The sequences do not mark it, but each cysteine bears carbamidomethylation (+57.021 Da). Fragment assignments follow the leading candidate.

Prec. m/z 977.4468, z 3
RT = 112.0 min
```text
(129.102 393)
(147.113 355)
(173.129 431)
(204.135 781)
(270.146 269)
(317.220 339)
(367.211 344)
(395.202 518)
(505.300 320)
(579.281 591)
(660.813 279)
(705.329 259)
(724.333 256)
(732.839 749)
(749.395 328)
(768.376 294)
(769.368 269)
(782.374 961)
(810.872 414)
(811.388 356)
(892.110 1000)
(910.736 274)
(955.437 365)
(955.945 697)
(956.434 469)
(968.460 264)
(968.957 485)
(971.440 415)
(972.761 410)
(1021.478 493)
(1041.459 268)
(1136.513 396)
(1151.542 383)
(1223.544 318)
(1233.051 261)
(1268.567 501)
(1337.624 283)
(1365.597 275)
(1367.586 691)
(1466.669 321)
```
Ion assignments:
y1 +K: 147.113
y2 +G: 204.135
y3 +L: 317.220
y5 +ST: 505.300
y10: 1021.478
y11 +D: 1136.513
y12 +S: 1223.544
y14 +GS: 1367.586
y15 +V: 1466.669
y23²⁺: 1233.051
y24²⁺ +A: 1268.567
y26²⁺ +GH: 1365.597
b4: 395.202
b10²⁺: 579.281
b11²⁺ +Y: 660.813
b13²⁺ +SG: 732.839
b14²⁺ +V: 782.374
b18²⁺: 955.437
y1-H2O: 129.102
b13-NH3²⁺: 724.333
a2: 173.129
a4: 367.211
precursor-H2O³⁺: 971.440
b18²⁺ M+1: 955.945
Proposed peptide: SLGHACIRFDYSGVGSSDGNSEESTLGK
How sure: 0.99
Chemical formula: C121H188N36O47S
Calculated monoisotopic mass: 2929.3148 Da
Error: +1.3 ppm
Share of listed intensity explained: 65%
Bond coverage: 14 of 27
Taxon: Homo sapiens
Order taken from the database: S1-L2, G3-H4, C6-D10, S12-G13, G15-S16, G19-E23, S24-T25

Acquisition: Taxonomy: Homo sapiens. Experimental condition: method: Q Exactive, LC-MS/MS. The peptides come from proteins digested with trypsin. The technique used to fragment the peptides was HCD.